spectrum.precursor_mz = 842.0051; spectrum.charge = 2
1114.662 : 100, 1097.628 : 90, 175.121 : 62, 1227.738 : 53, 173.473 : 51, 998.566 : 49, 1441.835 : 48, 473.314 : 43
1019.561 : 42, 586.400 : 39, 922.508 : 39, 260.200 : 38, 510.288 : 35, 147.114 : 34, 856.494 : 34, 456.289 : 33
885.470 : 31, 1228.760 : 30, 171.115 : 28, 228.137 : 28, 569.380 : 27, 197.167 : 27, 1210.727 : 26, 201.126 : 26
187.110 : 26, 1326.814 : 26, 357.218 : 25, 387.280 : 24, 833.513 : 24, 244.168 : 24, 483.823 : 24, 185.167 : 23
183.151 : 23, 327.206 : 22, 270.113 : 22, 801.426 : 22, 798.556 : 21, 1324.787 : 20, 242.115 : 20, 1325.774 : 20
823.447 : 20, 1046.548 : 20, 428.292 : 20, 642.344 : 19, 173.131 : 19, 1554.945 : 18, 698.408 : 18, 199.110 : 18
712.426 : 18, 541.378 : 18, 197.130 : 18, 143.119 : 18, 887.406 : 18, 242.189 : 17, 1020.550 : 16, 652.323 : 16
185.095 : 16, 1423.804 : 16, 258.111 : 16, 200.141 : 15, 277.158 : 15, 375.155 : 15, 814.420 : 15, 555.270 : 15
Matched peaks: y1 at 147.114; b2 at 242.189; y2 at 260.200; VIN internal at 327.206; b3 at 357.218; a4 at 428.292; b4 at 456.289; y4 at 473.314; a5 at 541.378; b5 at 569.380; y5 at 586.400; b13++ at 712.426; y7 at 798.556; prec-NH3++ at 833.513; b8 at 885.470; b9 at 998.566; b10 at 1097.628; y10 at 1114.662; b11 at 1210.727; y11 at 1227.738; y12 at 1326.814; y13 at 1441.835; y14 at 1554.945
Peptide matches:
* KLDVLSNDLVINVLK - 99%
Formula: C76H135N19O23; Cleavages seen: 11 of 14

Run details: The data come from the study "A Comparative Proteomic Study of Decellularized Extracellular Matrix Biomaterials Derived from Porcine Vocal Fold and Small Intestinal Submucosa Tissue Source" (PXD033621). The sample analysed here came from Sus scrofa. Sample details: material: small intestinal submucosa; treatment: decellularized (commercial). Enzyme: trypsin. Instrument: Orbitrap Fusion.